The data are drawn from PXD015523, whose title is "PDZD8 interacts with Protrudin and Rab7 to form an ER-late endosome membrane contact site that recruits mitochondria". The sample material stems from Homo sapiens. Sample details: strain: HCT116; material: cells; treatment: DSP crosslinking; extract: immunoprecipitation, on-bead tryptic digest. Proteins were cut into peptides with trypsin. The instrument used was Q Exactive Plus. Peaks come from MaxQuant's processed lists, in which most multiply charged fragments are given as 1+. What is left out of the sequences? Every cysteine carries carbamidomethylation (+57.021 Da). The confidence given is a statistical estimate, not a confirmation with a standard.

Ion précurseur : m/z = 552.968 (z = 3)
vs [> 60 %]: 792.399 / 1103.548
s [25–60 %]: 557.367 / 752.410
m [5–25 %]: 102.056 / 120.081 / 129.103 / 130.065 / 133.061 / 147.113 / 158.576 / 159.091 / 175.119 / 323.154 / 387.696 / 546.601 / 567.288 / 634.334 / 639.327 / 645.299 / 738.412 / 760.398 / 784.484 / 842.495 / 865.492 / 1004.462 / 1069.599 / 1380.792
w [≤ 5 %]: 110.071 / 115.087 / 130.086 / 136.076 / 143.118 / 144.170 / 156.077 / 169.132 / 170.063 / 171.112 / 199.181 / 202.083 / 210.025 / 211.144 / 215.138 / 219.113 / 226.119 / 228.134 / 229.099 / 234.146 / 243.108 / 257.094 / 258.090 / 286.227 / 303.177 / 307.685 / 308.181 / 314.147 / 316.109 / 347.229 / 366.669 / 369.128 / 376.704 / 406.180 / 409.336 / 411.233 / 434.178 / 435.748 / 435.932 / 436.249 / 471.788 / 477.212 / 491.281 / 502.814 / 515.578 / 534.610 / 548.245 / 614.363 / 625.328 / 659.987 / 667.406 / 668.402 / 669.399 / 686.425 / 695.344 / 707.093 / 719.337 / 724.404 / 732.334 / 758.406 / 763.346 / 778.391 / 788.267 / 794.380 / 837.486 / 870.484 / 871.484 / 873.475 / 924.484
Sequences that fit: {"KAPGGPMLLPQTYGAR": 0.99}
Modifications: none
Monoisotopic mass: 1655.8817 Da
Bond coverage: 8 of 15
Protein: Spliceosome associated factor 3, U4/U6 recycling protein (SART3, Q15020)
Peaks accounted for: y7 = 792.399 | b8 = 752.410 | b7 = 639.327 | b9 = 865.492 | y1 = 175.119 | y5 = 567.288 | y7-18(2+) = 387.696 | imm Y = 136.076 | y6 = 695.344 | int. APG = 226.119 | b5 = 411.233 | y3 = 303.177